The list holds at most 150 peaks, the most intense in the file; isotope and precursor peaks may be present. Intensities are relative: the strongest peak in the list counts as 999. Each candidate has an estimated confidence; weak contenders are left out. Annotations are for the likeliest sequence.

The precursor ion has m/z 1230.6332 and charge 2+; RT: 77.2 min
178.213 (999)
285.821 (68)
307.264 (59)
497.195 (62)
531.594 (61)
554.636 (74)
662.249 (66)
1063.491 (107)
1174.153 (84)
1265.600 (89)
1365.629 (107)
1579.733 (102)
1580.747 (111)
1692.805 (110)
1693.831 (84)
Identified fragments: y9 = 1063.49, y12 +TSN = 1365.63, y14 +TI = 1579.73, y15 +L = 1692.81, y14 iso1 = 1580.75
Candidate sequences: {"AAQALAK[+114.0429]LTITSNPEMTFPGER": "60%"}
Neutral mass: 2459.252 Da

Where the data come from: Organism(s): Homo sapiens. Sample details: strain: HEK293T; material: cells; genotype: mysterin RING finger mutant (H4014N) overexpression; extract: K-ε-GG ubiquitin remnant peptide enrichment. Protease for the digest: trypsin. Which instrument and fragmentation? Orbitrap Fusion Lumos and HCD.